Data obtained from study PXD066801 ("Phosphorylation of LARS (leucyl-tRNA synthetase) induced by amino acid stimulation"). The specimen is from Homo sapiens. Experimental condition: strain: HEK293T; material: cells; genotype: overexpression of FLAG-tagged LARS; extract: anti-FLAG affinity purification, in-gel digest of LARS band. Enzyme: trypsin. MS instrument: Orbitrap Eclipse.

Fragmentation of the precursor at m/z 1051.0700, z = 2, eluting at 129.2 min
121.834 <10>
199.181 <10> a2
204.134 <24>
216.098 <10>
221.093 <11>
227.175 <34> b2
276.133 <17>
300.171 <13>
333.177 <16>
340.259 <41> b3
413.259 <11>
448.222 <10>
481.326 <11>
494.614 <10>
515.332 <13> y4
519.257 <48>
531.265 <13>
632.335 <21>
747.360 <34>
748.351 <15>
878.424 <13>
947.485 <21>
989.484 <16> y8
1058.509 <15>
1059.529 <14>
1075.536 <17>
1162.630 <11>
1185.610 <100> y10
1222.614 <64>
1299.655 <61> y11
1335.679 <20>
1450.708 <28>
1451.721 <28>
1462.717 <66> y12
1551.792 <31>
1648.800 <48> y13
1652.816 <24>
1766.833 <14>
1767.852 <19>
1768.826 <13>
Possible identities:
- LILLWYNPVTEEDVQLR - 0.99
Modified residues: none; Formula: C98H153N23O28; Share of listed intensity explained: 39%; Bonds covered: 8 of 16; From protein: Condensin complex subunit 3 (NCAPG, Q9BPX3); Location: 733-749; Protein's organism: Homo sapiens; Measured neutral mass: 2100.125 Da; Order not shown by the fragments: P8-V9, T10-D13, V14-R17
Likely co-fragmented peptide: YGINTTDIFQTVDLWEGK, charge 2, m/z 1050.52; its peaks: y2 204.134, b2 221.093, y3 333.177, b4 448.222, y4 519.257, y5 632.335, b8 878.424, y8 947.485, y9 1075.536, y10 1222.614, y14 1652.816, b15 1767.852